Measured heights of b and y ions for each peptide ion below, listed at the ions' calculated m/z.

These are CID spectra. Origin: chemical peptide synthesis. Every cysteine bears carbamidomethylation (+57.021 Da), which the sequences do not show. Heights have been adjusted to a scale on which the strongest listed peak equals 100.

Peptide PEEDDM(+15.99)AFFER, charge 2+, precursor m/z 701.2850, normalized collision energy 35
227.103|8% (b2)
304.162|6% (y2)
356.145|11% (b3)
451.230|23% (y3)
471.172|18% (b4)
586.199|31% (b5)
598.298|20% (y4)
669.336|100% (y5)
733.234|3% (b6)
804.272|3% (b7)
816.371|34% (y6)
931.398|20% (y7)
951.340|7% (b8)
1046.425|19% (y8)
1098.408|3% (b9)
1175.467|40% (y9)
1227.451|5% (b10)
1304.510|7% (y10)

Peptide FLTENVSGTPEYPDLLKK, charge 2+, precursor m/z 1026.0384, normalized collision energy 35
362.207|2% (b3)
388.292|2% (y3)
491.250|2% (b4)
501.376|12% (y4)
602.335|2% (y10(2+))
605.293|2% (b5)
616.403|2% (y5)
674.361|2% (y12(2+))
704.361|10% (b6)
713.456|38% (y6)
780.917|8% (y14(2+))
791.393|5% (b7)
845.438|7% (y15(2+))
848.415|2% (b8)
876.519|20% (y7)
895.962|28% (y16(2+))
949.463|21% (b9)
952.504|3% (y17(2+))
1005.562|6% (y8)
1102.614|100% (y9)
1175.558|4% (b11)
1203.662|12% (y10)
1260.683|30% (y11)
1338.621|9% (b12)
1347.715|70% (y12)
1446.784|11% (y13)
1550.701|4% (b14)
1560.827|9% (y14)
1663.785|2% (b15)
1689.869|2% (y15)
1776.869|3% (b16)
1790.917|1% (y16)

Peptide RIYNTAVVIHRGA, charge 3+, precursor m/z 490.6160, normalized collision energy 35
217.132|1% (b3(2+))
220.622|8% (y4(2+))
270.192|2% (b2)
277.164|25% (y5(2+))
303.178|15% (y3)
324.677|8% (b5(2+))
326.698|37% (y6(2+))
360.195|25% (b6(2+))
376.232|33% (y7(2+))
409.730|29% (b7(2+))
411.751|15% (y8(2+))
433.256|15% (b3)
440.236|74% (y4)
459.264|26% (b8(2+))
462.275|100% (y9(2+))
515.806|5% (b9(2+))
519.296|11% (y10(2+))
547.299|9% (b4)
553.320|81% (y5)
584.335|12% (b10(2+))
600.828|3% (y11(2+))
648.346|22% (b5)
652.389|80% (y6)
657.370|2% (y12(2+))
662.386|4% (b11(2+))
690.897|3% (b12(2+))
719.383|79% (b6)
751.457|36% (y7)
818.452|61% (b7)
822.494|4% (y8)
917.520|19% (b8)
1030.604|4% (b9)

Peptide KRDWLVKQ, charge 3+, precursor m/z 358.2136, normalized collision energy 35
143.105|15% (b2(2+))
147.076|12% (y1)
187.624|2% (y3(2+))
200.619|18% (b3(2+))
244.166|5% (y4(2+))
275.171|5% (y2)
285.203|15% (b2)
293.658|75% (b4(2+))
337.205|30% (y5(2+))
350.200|30% (b5(2+))
374.240|32% (y3)
399.735|5% (b6(2+))
400.230|15% (b3)
463.782|32% (b7(2+))
472.769|100% (y7(2+))
487.324|25% (y4)
586.310|8% (b4)
673.403|8% (y5)
798.462|2% (b6)

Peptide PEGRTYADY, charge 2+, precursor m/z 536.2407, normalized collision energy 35
182.081|7% (y1)
227.103|4% (b2)
297.108|8% (y2)
352.672|2% (b6(2+))
368.145|1% (y3)
388.190|5% (b7(2+))
440.225|3% (b4)
445.704|100% (b8(2+))
632.256|2% (y5)
704.336|9% (b6)
775.373|17% (b7)
845.379|21% (y7)
890.400|16% (b8)
974.421|8% (y8)